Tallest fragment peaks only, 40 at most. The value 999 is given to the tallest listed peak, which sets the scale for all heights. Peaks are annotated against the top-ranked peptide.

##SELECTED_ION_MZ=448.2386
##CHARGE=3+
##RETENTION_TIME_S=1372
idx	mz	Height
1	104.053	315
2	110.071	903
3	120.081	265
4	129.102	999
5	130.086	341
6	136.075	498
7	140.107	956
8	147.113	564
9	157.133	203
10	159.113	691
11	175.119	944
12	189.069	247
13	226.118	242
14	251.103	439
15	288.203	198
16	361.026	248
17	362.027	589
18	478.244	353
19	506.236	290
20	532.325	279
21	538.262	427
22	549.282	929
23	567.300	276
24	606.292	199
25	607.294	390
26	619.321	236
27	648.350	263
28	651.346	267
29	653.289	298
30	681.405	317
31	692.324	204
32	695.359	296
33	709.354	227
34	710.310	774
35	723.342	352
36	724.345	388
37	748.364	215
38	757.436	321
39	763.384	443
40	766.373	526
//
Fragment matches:
  175.119 y_1
  478.244 y_4
  549.282 y_5
  567.300 b_5
  648.350 y_6
  695.359 b_6
Candidate: QRPGQQVATCVR (90%)
PTMs: none; Theoretical neutral mass: 1341.6936 Da; Precursor mass error: +0.3 ppm; Backbone bonds with an ion: 5 of 11; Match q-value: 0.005; Protein: Cold shock domain-containing protein E1 (CSDE1, O75534); Protein positions: 497-508; Species: Homo sapiens; Measured neutral mass: 1341.694 Da; Residues the ladder does not order: Q1-Q5, T9-V11

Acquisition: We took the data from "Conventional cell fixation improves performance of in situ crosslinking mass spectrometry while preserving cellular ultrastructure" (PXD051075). Organisms in this study: Escherichia coli and Homo sapiens. The sample: strain: A549; material: cells; treatment: no fixation; dose: 1 mM labeling reagent; time: 30 min labeling; medium: Ham's F-12K with 10% FBS. The peptides come from proteins digested with trypsin. Fragmentation by HCD; spectra measured on Orbitrap Eclipse.